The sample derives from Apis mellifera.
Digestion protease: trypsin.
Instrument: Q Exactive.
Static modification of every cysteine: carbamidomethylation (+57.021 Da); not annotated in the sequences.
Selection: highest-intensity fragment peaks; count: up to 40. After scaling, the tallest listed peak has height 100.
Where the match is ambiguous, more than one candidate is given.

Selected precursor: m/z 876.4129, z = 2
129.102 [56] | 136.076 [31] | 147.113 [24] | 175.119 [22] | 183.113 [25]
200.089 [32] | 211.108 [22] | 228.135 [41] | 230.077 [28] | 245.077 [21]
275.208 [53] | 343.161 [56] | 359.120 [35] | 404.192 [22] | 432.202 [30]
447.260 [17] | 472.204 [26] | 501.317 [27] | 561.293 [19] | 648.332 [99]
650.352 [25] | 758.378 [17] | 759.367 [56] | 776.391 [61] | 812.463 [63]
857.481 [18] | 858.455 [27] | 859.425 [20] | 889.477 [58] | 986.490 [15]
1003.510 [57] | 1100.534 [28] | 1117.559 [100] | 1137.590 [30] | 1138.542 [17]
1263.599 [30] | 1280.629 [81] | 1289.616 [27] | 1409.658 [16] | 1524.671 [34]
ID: LNDEYNNLQSNGDKK (confidence 0.99)
Mods: none
Calculated mass: 1750.8122 Da
Precursor error: -0.5 ppm
Share of listed intensity explained: 74%
Bond coverage: 12 of 14
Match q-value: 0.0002
Organism: Apis mellifera
Neutral mass: 1750.811 Da
Stretches of unproven order: L1-N2, G12-D13
Identified fragments: 129.102 -> y1-H2O | 136.076 -> imm(Y) | 147.113 -> y1 | 211.108 -> b2-NH3 | 228.135 -> b2 | 230.077 -> internal ND | 245.077 -> internal DE | 275.208 -> y2 | 343.161 -> b3 | 359.120 -> internal NDE | 447.260 -> y4 | 472.204 -> b4 | 561.293 -> y5 | 648.332 -> y6 | 758.378 -> y7-H2O | 759.367 -> y7-NH3 | 776.391 -> y7 | 889.477 -> y8 | 986.490 -> y9-NH3 | 1003.510 -> y9 | 1100.534 -> y10-NH3 | 1117.559 -> y10 | 1263.599 -> y11-NH3 | 1280.629 -> y11 | 1409.658 -> y12 | 1524.671 -> y13